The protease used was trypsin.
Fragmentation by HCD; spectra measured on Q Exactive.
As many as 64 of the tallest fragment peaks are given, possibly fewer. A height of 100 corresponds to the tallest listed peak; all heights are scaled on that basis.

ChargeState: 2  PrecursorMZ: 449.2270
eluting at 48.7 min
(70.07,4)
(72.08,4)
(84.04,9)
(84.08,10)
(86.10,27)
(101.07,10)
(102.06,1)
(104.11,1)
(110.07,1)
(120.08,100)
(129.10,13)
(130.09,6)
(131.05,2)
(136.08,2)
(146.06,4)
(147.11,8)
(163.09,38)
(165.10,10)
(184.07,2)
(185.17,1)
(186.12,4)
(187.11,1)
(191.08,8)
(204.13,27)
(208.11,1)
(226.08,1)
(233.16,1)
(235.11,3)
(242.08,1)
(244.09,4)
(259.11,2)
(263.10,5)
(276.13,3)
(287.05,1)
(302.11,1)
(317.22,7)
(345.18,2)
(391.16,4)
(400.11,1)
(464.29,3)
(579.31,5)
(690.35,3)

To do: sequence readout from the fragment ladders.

The neutral mass calculated from the precursor m/z 449.2270 and charge 2+ is 896.439 Da.

y series from the C-terminal end, starting value H2O + H+ (19.018):
y1 147.11: +128.09 = K
y2 204.13: +57.02 = G
y3 317.22: +113.09 = L/I
y4 464.29: +147.07 = F
y5 579.31: +115.02 = D
MH+ exceeds the last y ion by 318.14, corresponding to a stretch that the mass alone does not identify

So far the sequence reads [gap 318.14]DFLGK, with masses in place of the unread parts. Leu and Ile weigh the same, so both are written L.

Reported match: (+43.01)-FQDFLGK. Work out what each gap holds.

The gap of 318.14 is (+43.01)-FQ, calculated 318.133.
Peptide mass: 896.439 Da (calculated).

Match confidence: probable
Fragment matches:
| m/z | ion |
|---|---|
| 84.04 | imm. Q-NH3 |
| 84.08 | imm. K-NH3 |
| 86.10 | imm. L/I |
| 101.07 | imm. Q |
| 120.08 | imm. F |
| 129.10 | y1-H2O |
| 130.09 | y1-NH3 |
| 147.11 | y1 |
| 163.09 | a1 |
| 186.12 | y2-H2O |
| 187.11 | y2-NH3 |
| 191.08 | b1 |
| 204.13 | y2 |
| 235.11 | DF-CO internal |
| 244.09 | QD internal |
| 263.10 | DF internal |
| 302.11 | b2-NH3 |
| 317.22 | y3 |
| 345.18 | y6-H2O(2+) |
| 391.16 | QDF internal |
| 464.29 | y4 |
| 579.31 | y5 |
| 690.35 | y6-NH3 |